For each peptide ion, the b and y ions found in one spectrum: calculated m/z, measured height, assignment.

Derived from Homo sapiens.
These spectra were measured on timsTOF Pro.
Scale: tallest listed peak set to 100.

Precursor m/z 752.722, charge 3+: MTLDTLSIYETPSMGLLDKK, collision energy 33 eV
233.095	35	b(2)
275.208	48	y(2)
346.180	41	b(3)
390.235	38	y(3)
461.206	100	b(4)
494.778	93	y(9) 2+
503.319	53	y(4)
545.302	81	y(10) 2+
562.254	14	b(5)
609.824	46	y(11) 2+
673.424	41	y(6)
675.338	42	b(6)
691.355	47	y(12) 2+
747.897	59	y(13) 2+
762.370	68	b(7)
791.413	96	y(14) 2+
804.465	33	y(7)
847.955	57	y(15) 2+
898.479	55	y(16) 2+
955.993	89	y(17) 2+
988.550	94	y(9)
1012.535	86	y(18) 2+
1038.518	47	b(9)
1055.526	49	b(19) 2+
1063.058	80	y(19) 2+
1089.597	49	y(10)
1218.640	43	y(11)
1381.703	29	y(12)
1494.787	61	y(13)
1581.819	53	y(14)

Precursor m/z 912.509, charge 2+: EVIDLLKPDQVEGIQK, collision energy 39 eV
342.202	97	b(3)
388.255	28	y(3)
445.277	88	y(4)
457.229	90	b(4)
570.313	94	b(5)
574.320	13	y(5)
683.397	100	b(6)
801.446	38	y(7)
1013.526	77	y(9)
1023.572	36	b(9)
1141.621	32	y(10)
1151.631	45	b(10)
1254.705	14	y(11)
1436.763	26	b(13)
1549.847	46	b(14)
1595.900	13	y(14)
1677.906	17	b(15)

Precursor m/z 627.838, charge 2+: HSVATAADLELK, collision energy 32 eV
324.167	40	b(3)
395.204	45	b(4)
496.251	100	b(5)
502.324	57	y(4)
753.353	70	b(8)
759.425	64	y(7)
860.472	38	y(8)
931.509	100	y(9)
995.479	89	b(10)
1030.578	47	y(10)
1108.563	34	b(11)
1117.610	38	y(11)

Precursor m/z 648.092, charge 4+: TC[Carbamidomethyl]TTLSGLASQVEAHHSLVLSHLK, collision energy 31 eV
397.256	32	y(3)
464.181	24	b(4)
484.288	96	y(4)
517.311	23	y(9) 2+
577.265	49	b(5)
585.841	53	y(10) 2+
597.372	28	y(5)
621.359	34	y(11) 2+
685.881	51	y(12) 2+
696.440	20	y(6)
721.319	42	b(7)
735.415	42	y(13) 2+
799.444	42	y(14) 2+
809.524	43	y(7)
834.403	50	b(8)
842.960	53	y(15) 2+
878.479	82	y(16) 2+
896.556	9	y(8)
935.021	39	y(17) 2+
1007.047	100	y(19) 2+
1063.589	29	y(20) 2+
1170.674	25	y(10)

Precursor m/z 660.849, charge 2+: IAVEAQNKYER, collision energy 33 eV
284.197	50	b(3)
467.225	82	y(3)
484.277	14	b(5)
595.320	55	y(4)
612.335	41	b(6)
709.363	100	y(5)
726.378	42	b(7)
837.421	23	y(6)
854.473	76	b(8)
908.458	12	y(7)
1017.536	12	b(9)
1037.501	71	y(8)
1136.569	83	y(9)
1146.579	42	b(10)
1207.607	29	y(10)

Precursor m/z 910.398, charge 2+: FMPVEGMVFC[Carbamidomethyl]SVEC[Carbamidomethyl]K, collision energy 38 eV
307.143	63	y(2)
436.186	100	y(3)
604.280	56	b(5)
622.286	31	y(5)
782.317	16	y(6)
792.342	26	b(7)
929.386	71	y(7)
1216.516	78	y(10)
1345.558	35	y(11)
1444.627	53	y(12)
1541.680	37	y(13)

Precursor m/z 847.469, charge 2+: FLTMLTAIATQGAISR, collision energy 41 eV
261.160	30	b(2)
262.151	73	y(2)
362.207	97	b(3)
375.235	45	y(3)
446.272	22	y(4)
493.248	50	b(4)
503.294	97	y(5)
606.332	42	b(5)
631.352	50	y(6)
732.400	100	y(7)
778.417	50	b(7)
803.437	75	y(8)
891.501	23	b(8)
916.521	78	y(9)
987.558	77	y(10)
1088.606	74	y(11)
1201.690	65	y(12)
1332.730	53	y(13)
1433.778	24	y(14)